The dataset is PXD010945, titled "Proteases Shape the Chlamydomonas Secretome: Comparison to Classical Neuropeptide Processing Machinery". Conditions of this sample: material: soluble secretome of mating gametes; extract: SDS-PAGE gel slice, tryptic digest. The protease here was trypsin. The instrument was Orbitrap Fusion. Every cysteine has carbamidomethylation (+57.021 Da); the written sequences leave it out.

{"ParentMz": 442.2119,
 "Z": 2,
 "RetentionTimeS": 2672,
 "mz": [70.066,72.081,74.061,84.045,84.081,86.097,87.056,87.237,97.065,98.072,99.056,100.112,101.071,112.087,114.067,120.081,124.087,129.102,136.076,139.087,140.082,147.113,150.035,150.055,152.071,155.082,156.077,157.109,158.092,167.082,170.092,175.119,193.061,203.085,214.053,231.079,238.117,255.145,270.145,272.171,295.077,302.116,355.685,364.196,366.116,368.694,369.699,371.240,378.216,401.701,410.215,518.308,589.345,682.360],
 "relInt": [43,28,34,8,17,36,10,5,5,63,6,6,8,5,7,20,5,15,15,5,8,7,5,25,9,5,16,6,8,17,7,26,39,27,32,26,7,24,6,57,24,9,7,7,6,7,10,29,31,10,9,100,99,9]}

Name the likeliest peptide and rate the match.
1. M[Oxidation]M[Oxidation]AFVPR, very high, 99%

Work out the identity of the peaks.
175.12 y1 | 272.17 y2 | 371.24 y3 | 518.31 y4 | 589.35 y5 | 368.69 y6(2+) | 295.08 b2 | 366.12 b3 | 157.11 y1-18 | 158.09 y1-17 | 255.15 y2-17 | 231.08 b2-64 | 302.12 b3-64 | 410.22 parent-64(2+) | 70.07 immonium P | 72.08 immonium V | 112.09 immonium R-17 | 120.08 immonium F

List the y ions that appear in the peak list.
y1, y2, y3, y4, y5 and y6.

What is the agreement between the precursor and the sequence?
Theoretical m/z 442.2119; mass error +0.1 ppm.